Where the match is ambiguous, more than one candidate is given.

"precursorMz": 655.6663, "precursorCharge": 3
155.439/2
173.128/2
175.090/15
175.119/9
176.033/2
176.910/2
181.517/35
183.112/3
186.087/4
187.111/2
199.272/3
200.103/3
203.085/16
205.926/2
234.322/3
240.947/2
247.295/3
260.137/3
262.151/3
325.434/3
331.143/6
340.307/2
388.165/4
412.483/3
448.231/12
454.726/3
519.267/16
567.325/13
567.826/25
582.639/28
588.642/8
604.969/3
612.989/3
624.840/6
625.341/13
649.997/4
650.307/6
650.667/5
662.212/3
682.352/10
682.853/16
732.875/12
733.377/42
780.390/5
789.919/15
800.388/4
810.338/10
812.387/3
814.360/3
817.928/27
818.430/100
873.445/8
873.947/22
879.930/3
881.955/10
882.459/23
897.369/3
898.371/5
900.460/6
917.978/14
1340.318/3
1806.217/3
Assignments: 175.09 = a2, 175.12 = y1, 203.09 = b2, 331.14 = b3, 388.17 = b4, 567.33 = y10++, 624.84 = y11++, 650.00 = parent-NH3+++, 682.35 = y12++, 682.85 = y12++ M+1, 732.88 = y13++, 817.93 = y15++, 873.45 = y16-NH3++, 881.96 = y16++
Proposed peptides:
- MAQGLTDDGAFRTELLAR (0.90)
Molecular formula: C83H137N25O28S; Error: -0.8 ppm; Matched intensity: 25%; Cleavages seen: 8 of 17; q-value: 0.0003; From protein: non-specific serine/threonine protein kinase (CHLRE_13g567550v5, A0A2K3CZH9); Residues: 765-782; Precursor neutral mass: 1963.977 Da; Residues whose order the peaks leave open: M1-A2, G9-A17
Looks chimeric with: EVQKIESEFKTQEFSC[Carbamidomethyl]MAWSR [z=4] - 262.15 = y2, 448.23 = y3, 519.27 = y4, 650.31 = y5, 810.34 = y6, 897.37 = y7

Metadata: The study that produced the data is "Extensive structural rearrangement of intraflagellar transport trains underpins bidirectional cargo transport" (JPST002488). This sample is of Chlamydomonas reinhardtii origin. Digestion enzyme: trypsin. Spectrometer: Orbitrap Eclipse.